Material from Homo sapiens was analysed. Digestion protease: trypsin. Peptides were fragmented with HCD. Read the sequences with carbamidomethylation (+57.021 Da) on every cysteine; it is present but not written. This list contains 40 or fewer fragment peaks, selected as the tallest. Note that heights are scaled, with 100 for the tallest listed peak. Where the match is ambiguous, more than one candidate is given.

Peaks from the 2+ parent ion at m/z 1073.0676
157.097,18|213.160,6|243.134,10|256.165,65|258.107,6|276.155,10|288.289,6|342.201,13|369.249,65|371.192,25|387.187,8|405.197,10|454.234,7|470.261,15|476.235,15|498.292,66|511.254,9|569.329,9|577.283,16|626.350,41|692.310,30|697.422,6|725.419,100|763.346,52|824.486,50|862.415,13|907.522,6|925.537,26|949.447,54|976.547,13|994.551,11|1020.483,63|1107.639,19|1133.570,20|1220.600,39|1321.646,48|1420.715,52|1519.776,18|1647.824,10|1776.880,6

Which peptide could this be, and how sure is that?
[Carbamyl]-LVLEQVVTSIASVADTAEEK
Confidence: 0.99
Other contenders: none close

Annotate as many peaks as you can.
[(276.155, "y2"), (405.197, "y3"), (476.235, "y4"), (577.283, "y5"), (692.310, "y6"), (763.346, "y7"), (862.415, "y8"), (949.447, "y9"), (1020.483, "y10"), (1133.570, "y11"), (1220.600, "y12"), (1321.646, "y13"), (1420.715, "y14"), (1519.776, "y15"), (1776.880, "y17"), (157.097, "b1"), (256.165, "b2"), (369.249, "b3"), (498.292, "b4"), (626.350, "b5"), (725.419, "b6"), (824.486, "b7"), (925.537, "b8"), (387.187, "y3-H2O"), (907.522, "b8-H2O"), (994.551, "b9-H2O"), (1107.639, "b10-H2O"), (697.422, "a6"), (213.160, "int. VL"), (243.134, "int. LE"), (258.107, "int. EQ"), (342.201, "int. VLE"), (371.192, "int. LEQ"), (470.261, "int. VLEQ")]

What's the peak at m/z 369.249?
m/z 369.249 is b3: the first 3 residues (LVL), charge 1+.